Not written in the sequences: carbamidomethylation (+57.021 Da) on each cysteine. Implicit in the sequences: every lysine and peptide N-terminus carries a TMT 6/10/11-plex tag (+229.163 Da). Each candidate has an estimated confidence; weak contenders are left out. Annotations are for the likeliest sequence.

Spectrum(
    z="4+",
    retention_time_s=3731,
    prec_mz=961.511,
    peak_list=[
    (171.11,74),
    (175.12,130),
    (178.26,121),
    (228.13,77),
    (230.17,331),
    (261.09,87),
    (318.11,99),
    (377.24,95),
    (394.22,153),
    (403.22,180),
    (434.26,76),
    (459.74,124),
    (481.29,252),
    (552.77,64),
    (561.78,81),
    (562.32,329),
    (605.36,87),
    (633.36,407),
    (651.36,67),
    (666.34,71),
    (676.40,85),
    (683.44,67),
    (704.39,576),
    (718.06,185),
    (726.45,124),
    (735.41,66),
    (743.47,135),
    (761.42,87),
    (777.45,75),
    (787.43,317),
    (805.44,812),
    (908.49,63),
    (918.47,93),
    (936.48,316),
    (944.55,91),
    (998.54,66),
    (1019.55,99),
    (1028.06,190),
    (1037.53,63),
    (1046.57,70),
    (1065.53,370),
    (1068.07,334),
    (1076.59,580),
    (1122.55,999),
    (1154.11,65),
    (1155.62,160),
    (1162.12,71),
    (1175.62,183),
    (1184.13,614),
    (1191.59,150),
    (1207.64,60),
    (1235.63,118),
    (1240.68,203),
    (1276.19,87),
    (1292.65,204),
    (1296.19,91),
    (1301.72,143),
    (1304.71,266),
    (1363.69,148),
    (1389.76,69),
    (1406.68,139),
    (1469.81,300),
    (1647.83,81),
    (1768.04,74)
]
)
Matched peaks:
ion	m/z
internal GI	171.11
y1+	175.12
internal GIG	228.13
cleaved tag	230.17
internal ME	261.09
internal MEG	318.11
b1+	377.24
b2+	434.26
y6++	481.29
b3+	562.32
a4+	605.36
b4+	633.36
y10++	651.36
a5+	676.40
b5+	704.39
y18+++	718.06
y4-NH3+	726.45
y12++	735.41
y4+	743.47
a6+	777.45
b6-H2O+	787.43
b6+	805.44
a7+	908.49
b7-H2O+	918.47
b7+	936.48
y6-NH3+	944.55
y17-NH3++	1019.55
y17++	1028.06
a8+	1037.53
b8+	1065.53
y18-NH3++	1068.07
b9+	1122.55
y20++	1155.62
y21-NH3++	1175.62
y21++	1184.13
a10+	1207.64
b10+	1235.63
y22++	1240.68
y23++	1276.19
b11+	1292.65
y24-NH3++	1296.19
y10+	1301.72
y24++	1304.71
b12+	1363.69
y26++	1389.76
y12+	1469.81
b32-NH3++	1647.83
Putative peptide: FGQAATMEGIGAIGGTPPAFNRPAPGADFAPNKR (prob. 99%)
Formula: C166[13C]8H270N46[15N]2O48S | Intensity explained: 82% | Bonds covered: 21 of 33 | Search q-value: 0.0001 | Protein: Non-POU domain-containing octamer-binding protein (Nono, A0A8C2L8F1) | Species: Cricetulus griseus

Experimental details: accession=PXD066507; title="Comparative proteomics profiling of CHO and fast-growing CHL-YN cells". The sample originates from Cricetulus griseus. The sample: tmt channels: CHO-K1-IgG cells, CHL-YN-IgG cells, lung tissue (triplicates); fraction: 24. Protease for the digest: trypsin. For these measurements the instrument was Orbitrap Fusion Lumos and fragmentation was done by HCD.